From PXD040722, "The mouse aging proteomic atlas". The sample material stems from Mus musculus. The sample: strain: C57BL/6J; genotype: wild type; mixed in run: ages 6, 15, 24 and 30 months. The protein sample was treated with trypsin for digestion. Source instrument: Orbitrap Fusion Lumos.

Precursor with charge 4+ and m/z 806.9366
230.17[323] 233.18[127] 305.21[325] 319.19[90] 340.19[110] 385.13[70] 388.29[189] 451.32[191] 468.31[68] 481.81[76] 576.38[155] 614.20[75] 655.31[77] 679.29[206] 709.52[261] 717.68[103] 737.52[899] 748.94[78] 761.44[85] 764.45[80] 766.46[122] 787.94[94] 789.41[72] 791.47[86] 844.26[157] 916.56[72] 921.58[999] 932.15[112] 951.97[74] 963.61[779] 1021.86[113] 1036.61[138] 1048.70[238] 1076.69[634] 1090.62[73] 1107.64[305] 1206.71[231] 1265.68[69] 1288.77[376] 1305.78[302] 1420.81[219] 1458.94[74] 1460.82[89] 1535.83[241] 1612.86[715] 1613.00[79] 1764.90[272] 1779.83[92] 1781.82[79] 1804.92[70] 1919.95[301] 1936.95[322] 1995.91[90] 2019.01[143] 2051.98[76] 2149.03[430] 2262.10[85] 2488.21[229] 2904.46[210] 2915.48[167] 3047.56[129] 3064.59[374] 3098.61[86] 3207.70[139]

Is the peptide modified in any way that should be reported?
Yes, this peptide has a TMTpro tag on the N-terminus, a TMTpro tag on K1 and a TMTpro tag on K21.

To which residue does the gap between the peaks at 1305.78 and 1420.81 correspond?
The gap is 115.03, which matches aspartate (D), residue mass 115.03.

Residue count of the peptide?
Length: 21 residues.

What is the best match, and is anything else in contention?
- (+304.21)-K(+304.21)PELPDGDNDDDVVADISNRK(+304.21) (99%)

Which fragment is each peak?
305.21 → whole tag
340.19 → int PEL
385.13 → int PDGD
451.32 → y1
614.20 → int PDGDND
709.52 → a1
737.52 → b1
787.94 → b9^2+
791.47 → y4-17
921.58 → y5
951.97 → b12-17^2+
963.61 → b3
1036.61 → y6
1048.70 → a4
1076.69 → b4
1090.62 → y7-17
1107.64 → y7
1206.71 → y8
1288.77 → b6
1305.78 → y9
1420.81 → y10
1460.82 → b8
1535.83 → y11
1612.86 → parent^2+
1764.90 → y13
1804.92 → b11
1919.95 → b12
1936.95 → y15
2019.01 → b13
2051.98 → y16
2149.03 → y17
2262.10 → y18
2488.21 → y20

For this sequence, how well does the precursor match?
The theoretical m/z is 806.9358, which gives an error of +0.9 ppm.

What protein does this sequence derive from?
Scinderin (Scin, Q60604), residues 227 to 247.

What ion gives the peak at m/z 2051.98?
The ion y16 accounts for m/z 2051.98: the last 16 residues (DGDNDDDVVADISNRK), charge 1+.